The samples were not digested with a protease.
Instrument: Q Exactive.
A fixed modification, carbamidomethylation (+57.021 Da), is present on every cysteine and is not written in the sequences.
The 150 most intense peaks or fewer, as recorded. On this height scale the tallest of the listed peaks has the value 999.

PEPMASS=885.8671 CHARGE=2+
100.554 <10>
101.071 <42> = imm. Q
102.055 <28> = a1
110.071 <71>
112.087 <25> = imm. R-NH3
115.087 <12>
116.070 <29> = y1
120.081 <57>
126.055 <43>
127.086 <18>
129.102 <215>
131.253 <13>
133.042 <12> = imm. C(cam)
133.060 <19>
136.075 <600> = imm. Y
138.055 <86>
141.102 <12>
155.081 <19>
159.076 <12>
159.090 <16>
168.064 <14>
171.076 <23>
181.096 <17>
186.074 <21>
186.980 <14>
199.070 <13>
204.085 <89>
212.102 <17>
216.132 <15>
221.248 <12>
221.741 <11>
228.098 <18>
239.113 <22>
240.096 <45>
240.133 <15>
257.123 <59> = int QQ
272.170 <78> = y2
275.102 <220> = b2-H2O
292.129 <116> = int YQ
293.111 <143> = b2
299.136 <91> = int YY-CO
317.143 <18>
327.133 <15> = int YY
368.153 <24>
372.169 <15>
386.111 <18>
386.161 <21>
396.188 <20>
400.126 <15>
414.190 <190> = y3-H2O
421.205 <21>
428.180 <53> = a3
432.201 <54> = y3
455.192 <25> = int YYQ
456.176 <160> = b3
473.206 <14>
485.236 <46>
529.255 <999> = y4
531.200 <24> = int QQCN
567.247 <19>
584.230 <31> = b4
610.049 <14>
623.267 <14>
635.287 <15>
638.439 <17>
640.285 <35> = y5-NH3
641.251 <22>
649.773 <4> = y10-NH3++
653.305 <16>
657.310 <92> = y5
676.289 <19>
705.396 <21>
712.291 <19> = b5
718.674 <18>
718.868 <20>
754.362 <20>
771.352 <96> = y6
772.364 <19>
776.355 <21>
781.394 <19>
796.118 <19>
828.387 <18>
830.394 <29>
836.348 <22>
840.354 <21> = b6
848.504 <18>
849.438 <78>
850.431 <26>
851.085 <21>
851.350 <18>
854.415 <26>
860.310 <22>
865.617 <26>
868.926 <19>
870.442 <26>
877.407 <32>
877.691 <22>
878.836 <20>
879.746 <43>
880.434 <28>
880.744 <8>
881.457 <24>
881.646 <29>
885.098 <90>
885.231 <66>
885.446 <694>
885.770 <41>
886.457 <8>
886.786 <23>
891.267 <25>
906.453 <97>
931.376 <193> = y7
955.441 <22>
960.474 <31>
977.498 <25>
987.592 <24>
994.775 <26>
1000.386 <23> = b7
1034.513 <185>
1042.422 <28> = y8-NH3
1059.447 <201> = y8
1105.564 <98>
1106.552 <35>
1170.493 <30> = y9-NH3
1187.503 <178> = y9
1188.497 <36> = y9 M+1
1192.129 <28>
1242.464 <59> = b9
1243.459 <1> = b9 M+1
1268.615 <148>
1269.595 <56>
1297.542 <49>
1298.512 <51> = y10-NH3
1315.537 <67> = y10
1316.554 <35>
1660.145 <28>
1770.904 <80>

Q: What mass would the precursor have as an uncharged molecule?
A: Computed: 1769.720 Da. Method: (m/z − 1.00728) × 2.

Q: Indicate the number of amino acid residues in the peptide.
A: 13 amino acid residues.

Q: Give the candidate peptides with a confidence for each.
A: [+42.0106]-SYYQQQCNQPCRP - 0.99

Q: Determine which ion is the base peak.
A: For m/z 529.255, the assignment is y4: the last 4 residues (PCRP), charge 1+.